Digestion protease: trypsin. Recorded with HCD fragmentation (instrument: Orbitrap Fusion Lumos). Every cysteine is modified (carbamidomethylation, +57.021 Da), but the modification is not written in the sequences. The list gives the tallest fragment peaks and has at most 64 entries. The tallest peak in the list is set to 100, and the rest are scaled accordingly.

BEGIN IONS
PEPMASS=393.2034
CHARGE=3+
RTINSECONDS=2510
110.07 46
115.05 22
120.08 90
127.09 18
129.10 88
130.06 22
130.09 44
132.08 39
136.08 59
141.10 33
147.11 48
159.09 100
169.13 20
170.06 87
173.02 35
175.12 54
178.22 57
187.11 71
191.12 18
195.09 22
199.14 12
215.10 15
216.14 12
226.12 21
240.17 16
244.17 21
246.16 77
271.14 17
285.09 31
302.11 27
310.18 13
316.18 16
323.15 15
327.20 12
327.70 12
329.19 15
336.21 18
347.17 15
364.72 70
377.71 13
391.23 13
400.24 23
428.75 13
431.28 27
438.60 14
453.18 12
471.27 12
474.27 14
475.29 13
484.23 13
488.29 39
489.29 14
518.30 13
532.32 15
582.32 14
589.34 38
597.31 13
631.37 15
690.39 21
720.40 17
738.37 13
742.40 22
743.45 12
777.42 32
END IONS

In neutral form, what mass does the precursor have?
Take the m/z, subtract 1.00728, multiply what remains by 3, and you get 1176.588 Da.

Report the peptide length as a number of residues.
Length: 9 residues.

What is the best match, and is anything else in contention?
WDVSTTK[+114.0429]AR (confident, 99%)

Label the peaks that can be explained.
175.12 (y1+) | 246.16 (y2+) | 488.29 (y3+) | 589.34 (y4+) | 690.39 (y5+) | 777.42 (y6+) | 302.11 (b2+) | 471.27 (y3-NH3+) | 159.09 (imm W)
Probably mixed in: GHQFSCVCLHGDR (4+), giving 195.09 (b2+) | 323.15 (b3+) | 347.17 (y3+) | 484.23 (y4+) | 597.31 (y5+)